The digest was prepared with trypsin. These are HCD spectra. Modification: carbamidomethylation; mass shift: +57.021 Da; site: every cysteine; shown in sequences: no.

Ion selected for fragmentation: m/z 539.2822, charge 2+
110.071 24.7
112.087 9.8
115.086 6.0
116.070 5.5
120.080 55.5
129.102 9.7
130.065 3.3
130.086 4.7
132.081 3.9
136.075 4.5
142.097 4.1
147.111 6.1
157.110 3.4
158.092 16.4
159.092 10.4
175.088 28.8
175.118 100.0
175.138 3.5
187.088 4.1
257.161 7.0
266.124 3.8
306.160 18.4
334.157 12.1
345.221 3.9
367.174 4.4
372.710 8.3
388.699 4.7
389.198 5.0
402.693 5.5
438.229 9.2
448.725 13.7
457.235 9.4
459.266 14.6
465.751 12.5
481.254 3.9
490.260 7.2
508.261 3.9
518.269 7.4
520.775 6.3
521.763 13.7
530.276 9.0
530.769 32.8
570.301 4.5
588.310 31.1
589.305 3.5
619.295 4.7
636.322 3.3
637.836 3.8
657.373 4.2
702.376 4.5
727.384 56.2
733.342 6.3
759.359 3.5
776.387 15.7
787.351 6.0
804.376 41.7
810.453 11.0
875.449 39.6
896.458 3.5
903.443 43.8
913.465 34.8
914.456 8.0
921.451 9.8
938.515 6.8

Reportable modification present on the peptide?
None to report.

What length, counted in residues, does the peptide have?
It contains 8 residues.

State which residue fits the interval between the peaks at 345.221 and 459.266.
That is a gap of 114.045, so it matches asparagine (N) (residue mass 114.043).

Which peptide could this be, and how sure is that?
1. FWRENAVR (0.99)

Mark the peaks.
175.118 is y1, 345.221 is y3, 459.266 is y4, 588.310 is y5, 372.710 is y6 2+, 465.751 is y7 2+, 334.157 is b2, 490.260 is b3, 619.295 is b4, 733.342 is b5, 367.174 is b5 2+, 804.376 is b6, 402.693 is b6 2+, 903.443 is b7, 157.110 is y1-H2O, 158.092 is y1-NH3, 257.161 is y2-NH3, 570.301 is y5-H2O, 727.384 is y6-NH3, 913.465 is y7-NH3, 457.235 is y7-NH3 2+, 787.351 is b6-NH3, 306.160 is a2, 776.387 is a6, 875.449 is a7, 530.276 is prec-H2O 2+, 530.769 is prec-NH3 2+, 112.087 is Imm-R-NH3, 120.080 is Imm-F, 159.092 is Imm-W

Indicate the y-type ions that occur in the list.
y1, y3, y4, y5, y6 and y7.

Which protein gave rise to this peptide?
V-type proton ATPase subunit H (ATP6V1H, Q9UI12, Homo sapiens), residues 375 to 382 (other genes whose proteins hold it: 1).

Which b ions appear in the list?
b2, b3, b4, b5, b6 and b7.